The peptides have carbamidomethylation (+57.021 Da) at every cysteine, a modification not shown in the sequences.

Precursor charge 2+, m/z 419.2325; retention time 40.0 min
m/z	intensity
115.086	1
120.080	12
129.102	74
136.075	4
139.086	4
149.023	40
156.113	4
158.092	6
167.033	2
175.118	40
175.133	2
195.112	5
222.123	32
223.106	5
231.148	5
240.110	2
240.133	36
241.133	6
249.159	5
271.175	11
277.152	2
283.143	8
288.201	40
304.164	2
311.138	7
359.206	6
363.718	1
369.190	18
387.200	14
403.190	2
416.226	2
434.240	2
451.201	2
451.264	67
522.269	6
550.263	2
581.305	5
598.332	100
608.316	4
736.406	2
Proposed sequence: (pyro)-QKFYLR - 99%
Molecular formula: C41H60N10O9
Calculated mass: 836.4545 Da
Share of listed intensity explained: 74%
Source protein: Coiled-coil domain-containing protein 158 (CCDC158, Q5M9N0)
Protein positions: 104-109
Assignments:
ion	m/z
y1	175.118
y2	288.201
y3	451.264
y4	598.332
y5++	363.718
b2	240.133
b3	387.200
b4	550.263
y1-NH3	158.092
y2-NH3	271.175
y3-NH3	434.240
y4-NH3	581.305
b2-H2O	222.123
b2-NH3	223.106
b3-H2O	369.190
a3	359.206
a4	522.269
int YL-CO	249.159
int YL	277.152
int FY-CO	283.143
int FY	311.138
imm(F)	120.080
imm(Y)	136.075
b2 iso1	241.133

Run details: Sample source (organism): Homo sapiens. Enzyme: trypsin. MS/MS fragmentation: HCD.